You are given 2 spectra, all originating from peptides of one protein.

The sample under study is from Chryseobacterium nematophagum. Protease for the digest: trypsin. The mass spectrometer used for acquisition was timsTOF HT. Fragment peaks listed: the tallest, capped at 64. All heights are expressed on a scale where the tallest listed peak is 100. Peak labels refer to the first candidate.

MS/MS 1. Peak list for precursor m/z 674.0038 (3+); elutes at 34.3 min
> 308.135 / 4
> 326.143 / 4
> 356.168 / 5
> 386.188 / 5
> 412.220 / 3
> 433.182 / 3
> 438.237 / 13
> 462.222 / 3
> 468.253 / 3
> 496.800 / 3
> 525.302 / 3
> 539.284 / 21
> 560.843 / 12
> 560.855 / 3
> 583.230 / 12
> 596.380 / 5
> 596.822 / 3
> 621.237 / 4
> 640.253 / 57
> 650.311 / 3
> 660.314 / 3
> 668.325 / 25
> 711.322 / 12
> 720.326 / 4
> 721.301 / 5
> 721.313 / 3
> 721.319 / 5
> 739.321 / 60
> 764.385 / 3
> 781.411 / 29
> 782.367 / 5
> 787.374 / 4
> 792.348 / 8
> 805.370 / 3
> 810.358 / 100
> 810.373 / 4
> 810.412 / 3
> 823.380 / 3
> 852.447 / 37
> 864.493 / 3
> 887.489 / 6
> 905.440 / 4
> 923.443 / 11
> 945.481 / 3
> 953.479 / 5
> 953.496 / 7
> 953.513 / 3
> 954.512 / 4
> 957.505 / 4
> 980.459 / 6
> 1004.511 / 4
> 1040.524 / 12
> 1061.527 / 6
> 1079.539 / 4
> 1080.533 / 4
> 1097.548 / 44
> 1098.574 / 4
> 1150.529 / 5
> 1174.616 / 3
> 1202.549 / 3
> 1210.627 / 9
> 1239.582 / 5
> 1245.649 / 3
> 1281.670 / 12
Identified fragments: 438.24 (y3 +YQK); 539.28 (y4 +T); 668.33 (y5 +E); 781.41 (y6 +L); 852.45 (y7 +A); 953.50 (y8 +T); 1040.52 (y9 +S); 1097.55 (y10 +G); 1210.63 (y11 +I); 1281.67 (y12 +A); 326.14 (b3 +HST); 583.23 (b5 +PC[Carbamidomethyl]); 640.25 (b6 +G); 739.32 (b7 +V); 810.36 (b8 +A); 923.44 (b9 +I); 462.22 (b9(2+)); 980.46 (b10 +G); 1239.58 (b13 +STA); 650.31 (y5-H2O); 764.39 (y6-NH3); 1079.54 (y10-H2O); 1080.53 (y10-NH3); 308.14 (b3-H2O); 721.31 (b7-H2O); 792.35 (b8-H2O); 905.44 (b9-H2O); 1150.53 (b12-H2O); 711.32 (a7); 782.37 (a8)
ID: HSTPC[Carbamidomethyl]GVAIGSTALETYQK [confident]

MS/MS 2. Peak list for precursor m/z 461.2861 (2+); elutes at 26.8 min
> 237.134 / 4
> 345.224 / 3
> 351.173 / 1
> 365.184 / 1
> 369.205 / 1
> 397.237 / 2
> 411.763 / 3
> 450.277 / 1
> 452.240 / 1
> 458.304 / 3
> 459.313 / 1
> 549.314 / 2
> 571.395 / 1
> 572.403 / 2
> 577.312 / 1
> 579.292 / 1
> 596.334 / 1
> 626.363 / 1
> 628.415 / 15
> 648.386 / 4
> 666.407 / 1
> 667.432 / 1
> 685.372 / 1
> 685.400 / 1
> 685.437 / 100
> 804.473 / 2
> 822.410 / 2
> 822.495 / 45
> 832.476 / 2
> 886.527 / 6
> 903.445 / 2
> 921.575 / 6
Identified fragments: 345.22 (y3 +AVR); 458.30 (y4 +L); 571.40 (y5 +L); 628.42 (y6 +G); 685.44 (y7 +G); 822.50 (y8 +H); 237.13 (b2 +VH); 351.17 (b4 +GG); 648.39 (b7 +LLA)
ID: VHGGLLAVR [confident]

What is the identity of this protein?
Bifunctional purine biosynthesis protein PurH (purH, A0A3M7LAK7).

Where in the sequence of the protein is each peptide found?
VHGGLLAVR (71-79), HSTPCGVAIGSTALETYQK (271-289).

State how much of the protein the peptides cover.
Together they cover 28 out of 505 residues (6%).